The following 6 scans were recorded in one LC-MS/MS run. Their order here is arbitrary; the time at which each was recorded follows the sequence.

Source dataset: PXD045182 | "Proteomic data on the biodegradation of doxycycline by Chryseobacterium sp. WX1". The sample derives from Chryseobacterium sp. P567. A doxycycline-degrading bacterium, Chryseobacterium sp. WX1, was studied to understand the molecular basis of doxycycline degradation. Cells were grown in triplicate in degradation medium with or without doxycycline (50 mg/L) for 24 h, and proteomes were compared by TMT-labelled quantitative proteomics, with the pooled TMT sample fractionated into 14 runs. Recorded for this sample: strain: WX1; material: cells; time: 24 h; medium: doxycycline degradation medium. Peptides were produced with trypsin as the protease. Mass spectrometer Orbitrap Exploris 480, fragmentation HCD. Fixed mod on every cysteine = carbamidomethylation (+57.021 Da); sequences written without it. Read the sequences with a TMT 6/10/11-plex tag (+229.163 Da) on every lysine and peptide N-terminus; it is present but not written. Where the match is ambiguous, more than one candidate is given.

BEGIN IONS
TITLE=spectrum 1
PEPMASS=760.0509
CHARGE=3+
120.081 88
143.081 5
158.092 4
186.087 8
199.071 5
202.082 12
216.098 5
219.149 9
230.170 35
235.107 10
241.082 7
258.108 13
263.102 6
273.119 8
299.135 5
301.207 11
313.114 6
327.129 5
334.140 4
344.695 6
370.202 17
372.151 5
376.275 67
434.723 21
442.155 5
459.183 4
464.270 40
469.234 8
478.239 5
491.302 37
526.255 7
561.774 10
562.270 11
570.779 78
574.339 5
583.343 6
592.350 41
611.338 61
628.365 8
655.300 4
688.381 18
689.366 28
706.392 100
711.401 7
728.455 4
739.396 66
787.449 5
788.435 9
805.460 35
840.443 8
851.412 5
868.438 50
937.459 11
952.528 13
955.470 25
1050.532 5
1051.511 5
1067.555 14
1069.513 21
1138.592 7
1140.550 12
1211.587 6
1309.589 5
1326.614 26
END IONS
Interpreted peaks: 120.081 imm F; 143.081 internal AA; 158.092 internal NA-CO; 186.087 internal NA; 202.082 internal SN; 216.098 internal NT; 230.170 whole tag; 235.107 internal DF-CO; 258.108 internal QE; 263.102 internal DF; 273.119 internal SNA; 301.207 b1; 334.140 internal ADF; 344.695 y4-H2O++; 372.151 internal NAAD; 376.275 y1; 459.183 internal QESN; 464.270 b2; 491.302 y2; 574.339 y3-H2O; 583.343 a3; 592.350 y3; 611.338 b3; 688.381 y4-H2O; 689.366 y4-NH3; 706.392 y4; 711.401 a4; 739.396 b4; 787.449 y5-H2O; 788.435 y5-NH3; 805.460 y5; 840.443 a5; 851.412 b5-NH3; 868.438 b5; 937.459 b6-H2O; 952.528 y6; 955.470 b6; 1050.532 y7-NH3; 1051.511 b7-H2O; 1067.555 y7; 1069.513 b7; 1138.592 y8; 1140.550 b8; 1211.587 b9; 1309.589 b10-NH3; 1326.614 b10
Top hit: AYFQESNAADFVNTDK 99%
Recorded at 33.4 min

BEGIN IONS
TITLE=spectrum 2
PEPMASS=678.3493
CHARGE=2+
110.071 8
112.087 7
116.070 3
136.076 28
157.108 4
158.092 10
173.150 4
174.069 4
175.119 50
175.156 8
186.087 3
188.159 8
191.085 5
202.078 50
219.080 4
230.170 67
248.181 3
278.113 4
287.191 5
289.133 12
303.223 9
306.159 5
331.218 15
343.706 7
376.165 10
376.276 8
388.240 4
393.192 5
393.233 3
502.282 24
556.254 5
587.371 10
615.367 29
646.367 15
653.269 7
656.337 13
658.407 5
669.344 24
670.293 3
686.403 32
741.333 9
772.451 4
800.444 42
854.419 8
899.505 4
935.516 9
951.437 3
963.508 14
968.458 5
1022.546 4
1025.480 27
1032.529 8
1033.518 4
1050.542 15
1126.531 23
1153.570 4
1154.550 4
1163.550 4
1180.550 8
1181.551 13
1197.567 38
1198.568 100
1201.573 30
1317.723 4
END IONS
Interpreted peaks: 112.087 imm R-NH3; 136.076 imm Y; 157.108 y1-H2O; 158.092 y1-NH3; 175.119 y1; 186.087 internal AN; 191.085 internal SM-CO; 219.080 internal SM; 230.170 whole tag; 278.113 internal NY; 289.133 y2-NH3; 303.223 a1; 306.159 y2; 331.218 b1; 376.165 y3-NH3; 388.240 b2; 393.192 y3; 502.282 b3; 556.254 y4; 587.371 a4; 615.367 b4; 653.269 y5-NH3; 658.407 a5; 669.344 precursor-H2O++; 670.293 y5; 686.403 b5; 741.333 y6; 772.451 a6; 800.444 b6; 854.419 y7; 935.516 a7; 951.437 y8-NH3; 963.508 b7; 968.458 y8; 1022.546 a8; 1025.480 y9; 1032.529 b8-H2O; 1033.518 b8-NH3; 1050.542 b8
Top hit: TGNLANYSMR 99%
Recorded at 22.7 min

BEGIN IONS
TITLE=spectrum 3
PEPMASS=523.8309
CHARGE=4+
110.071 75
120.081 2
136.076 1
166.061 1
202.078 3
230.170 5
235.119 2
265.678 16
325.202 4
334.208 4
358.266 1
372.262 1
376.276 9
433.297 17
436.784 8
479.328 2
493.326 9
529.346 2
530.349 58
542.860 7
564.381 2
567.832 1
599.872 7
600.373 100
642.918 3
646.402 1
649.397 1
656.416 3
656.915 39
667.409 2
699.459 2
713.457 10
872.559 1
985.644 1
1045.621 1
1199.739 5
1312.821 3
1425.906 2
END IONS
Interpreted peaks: 110.071 imm H; 230.170 whole tag; 235.119 internal HP; 265.678 y3++; 334.208 y4++; 358.266 y1-H2O; 372.262 b3++; 376.276 y1; 433.297 y2; 436.784 b4++; 493.326 b5++; 530.349 y3; 542.860 b6++; 600.373 b7++; 649.397 y4-H2O; 656.915 b8++; 667.409 y4; 713.457 b9++; 872.559 b4; 985.644 b5; 1199.739 b7; 1312.821 b8; 1425.906 b9
Top hit: KGVEIVDLLHPGK 99%
Recorded at 36.7 min

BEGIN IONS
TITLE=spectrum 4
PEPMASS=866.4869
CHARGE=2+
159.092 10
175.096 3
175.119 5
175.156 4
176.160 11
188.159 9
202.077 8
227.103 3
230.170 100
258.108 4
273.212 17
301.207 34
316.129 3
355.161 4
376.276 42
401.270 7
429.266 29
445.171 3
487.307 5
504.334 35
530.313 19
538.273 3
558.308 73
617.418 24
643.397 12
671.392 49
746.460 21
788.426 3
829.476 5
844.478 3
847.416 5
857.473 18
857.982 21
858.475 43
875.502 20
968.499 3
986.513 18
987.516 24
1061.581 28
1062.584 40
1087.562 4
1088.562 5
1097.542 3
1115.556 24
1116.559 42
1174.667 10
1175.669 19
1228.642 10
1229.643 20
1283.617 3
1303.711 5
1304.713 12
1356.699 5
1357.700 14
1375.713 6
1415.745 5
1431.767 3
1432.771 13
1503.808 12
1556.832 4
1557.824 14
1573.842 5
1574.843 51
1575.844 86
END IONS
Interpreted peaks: 159.092 imm W; 230.170 whole tag; 258.108 internal QE; 273.212 a1; 301.207 b1; 316.129 internal WE; 376.276 y1; 401.270 a2; 429.266 b2; 445.171 internal WEE; 487.307 y2-NH3; 504.334 y2; 530.313 a3; 558.308 b3; 617.418 y3; 643.397 a4; 671.392 b4; 746.460 y4; 829.476 a5; 857.473 b5; 858.475 y5-NH3; 875.502 y5; 968.499 b6-H2O; 986.513 b6; 1061.581 y6; 1087.562 a7; 1097.542 b7-H2O; 1115.556 b7; 1174.667 y7; 1228.642 b8; 1303.711 y8; 1356.699 b9; 1431.767 y9
Top hit: AQEIWEEIQK 99%
Recorded at 37.5 min

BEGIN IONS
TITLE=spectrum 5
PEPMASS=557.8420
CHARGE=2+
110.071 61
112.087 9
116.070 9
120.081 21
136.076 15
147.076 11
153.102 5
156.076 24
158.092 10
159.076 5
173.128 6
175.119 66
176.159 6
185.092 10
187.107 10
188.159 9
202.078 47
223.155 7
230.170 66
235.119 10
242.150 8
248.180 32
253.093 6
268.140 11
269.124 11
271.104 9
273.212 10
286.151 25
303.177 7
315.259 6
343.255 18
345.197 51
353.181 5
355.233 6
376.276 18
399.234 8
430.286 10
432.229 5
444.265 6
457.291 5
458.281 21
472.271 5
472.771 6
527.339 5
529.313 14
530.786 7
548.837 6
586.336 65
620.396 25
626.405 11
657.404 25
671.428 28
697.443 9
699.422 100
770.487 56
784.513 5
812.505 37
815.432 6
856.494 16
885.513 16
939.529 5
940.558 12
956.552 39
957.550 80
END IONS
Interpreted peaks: 112.087 imm R-NH3; 158.092 y1-NH3; 175.119 y1; 230.170 whole tag; 242.150 internal IQ; 286.151 y2-NH3; 303.177 y2; 345.197 b1; 355.233 internal LIQ; 399.234 y3-NH3; 430.286 a2; 458.281 b2; 529.313 b3; 548.837 precursor-H2O++; 586.336 b4; 657.404 y6; 671.428 a5; 699.422 b5; 770.487 y7; 784.513 a6; 812.505 b6; 940.558 b7
Top hit: DIAGLIQR 99%
Recorded at 31.2 min

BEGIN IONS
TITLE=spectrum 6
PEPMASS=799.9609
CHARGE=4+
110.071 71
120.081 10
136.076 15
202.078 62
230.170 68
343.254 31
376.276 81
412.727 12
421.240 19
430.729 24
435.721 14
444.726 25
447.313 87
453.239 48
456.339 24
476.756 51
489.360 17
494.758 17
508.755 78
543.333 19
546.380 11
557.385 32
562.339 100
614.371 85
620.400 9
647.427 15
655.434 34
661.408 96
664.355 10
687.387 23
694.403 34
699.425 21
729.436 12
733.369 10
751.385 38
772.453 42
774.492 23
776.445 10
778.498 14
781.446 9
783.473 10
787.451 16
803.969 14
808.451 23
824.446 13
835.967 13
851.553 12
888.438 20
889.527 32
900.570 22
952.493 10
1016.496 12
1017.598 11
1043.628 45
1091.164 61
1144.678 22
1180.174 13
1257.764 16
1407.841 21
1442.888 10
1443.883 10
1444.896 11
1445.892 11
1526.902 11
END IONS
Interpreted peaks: 110.071 imm H; 230.170 whole tag; 376.276 y1; 435.721 b6-H2O++; 444.726 b6++; 447.313 y2; 508.755 b7++; 562.339 y3; 655.434 internal PTVK; 661.408 y4; 664.355 b4; 687.387 b5-CH4SO; 733.369 b5-H2O; 751.385 b5; 774.492 y5; 808.451 b18+++; 824.446 b6-CH4SO; 835.967 b11++; 851.553 internal PTVKPV; 888.438 b6; 889.527 y6; 1016.496 b7; 1091.164 y16++; 1526.902 y12
Top hit: M[Oxidation]VSTSHQPTVKPVISLQDIVDAK 99%
Recorded at 39.0 min